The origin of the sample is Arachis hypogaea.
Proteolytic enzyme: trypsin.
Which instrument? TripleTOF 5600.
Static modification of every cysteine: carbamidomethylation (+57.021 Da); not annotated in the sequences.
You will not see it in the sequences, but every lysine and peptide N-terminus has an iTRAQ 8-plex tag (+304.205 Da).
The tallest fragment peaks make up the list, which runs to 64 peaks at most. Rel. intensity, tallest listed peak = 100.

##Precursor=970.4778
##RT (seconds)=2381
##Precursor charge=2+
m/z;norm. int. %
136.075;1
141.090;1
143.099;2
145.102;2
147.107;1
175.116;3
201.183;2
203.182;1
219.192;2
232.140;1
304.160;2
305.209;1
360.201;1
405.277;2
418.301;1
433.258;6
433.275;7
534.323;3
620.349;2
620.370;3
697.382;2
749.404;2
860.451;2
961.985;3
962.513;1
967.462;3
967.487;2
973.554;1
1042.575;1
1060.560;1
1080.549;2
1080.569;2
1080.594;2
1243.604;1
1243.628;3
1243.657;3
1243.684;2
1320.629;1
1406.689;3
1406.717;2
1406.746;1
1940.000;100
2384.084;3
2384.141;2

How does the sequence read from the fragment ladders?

At charge 2+, a precursor m/z of 970.4778 gives a neutral mass of 1938.941 Da.

With water plus a proton (19.018) as the starting point, the y ladder from the C-terminus reads:
y1 175.116: +156.098 = R
y2 232.140: +57.024 = G
y3 360.201: +128.061 = Q
y5 620.349: +260.148 = possibly F + L/I (order not shown)
y6 749.404: +129.055 = E
y8 967.462: +218.058 = possibly A + M(+15.99), or M + S (order not shown)
y9 1080.549: +113.087 = L/I
y10 1243.604: +163.055 = Y
Between the last y ion and the whole peptide (MH+): 696.34 = a stretch that the mass alone does not identify

Stepping through the b ions from the N-terminus, beginning from a proton (1.007):
b1 433.275: +432.268 = Q with the terminal +304.21
b2 534.323: +101.048 = T
b3 697.382: +163.059 = Y
b4 860.451: +163.069 = Y
b6 1060.560: +200.109 = possibly L/I + S, or T + V (order not shown)
b8 1320.629: +260.069 = possibly E + M (order not shown)

Joining the ladders at b 1060.560 and y 967.462: 87.07 = S
Joining the ladders at b 1060.560 and y 749.404: 130.99 = M

The steps fix QTYYLSME{260.148}QGR, where a mass stands for residues that they leave open. L is written for L/I.

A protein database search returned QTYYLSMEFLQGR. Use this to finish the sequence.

260.148: FL, 260.152 by calculation
The peptide's calculated mass is 1938.982 Da.

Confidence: 99%
Assigned peaks: 136.075 -> Y immonium; 175.116 -> y1; 232.140 -> y2; 360.201 -> y3; 405.277 -> a1; 433.275 -> b1; 534.323 -> b2; 620.349 -> y5; 697.382 -> b3; 749.404 -> y6; 860.451 -> b4; 961.985 -> prec-NH3++; 967.462 -> y8; 1060.560 -> b6; 1080.549 -> y9; 1243.604 -> y10; 1320.629 -> b8; 1406.689 -> y11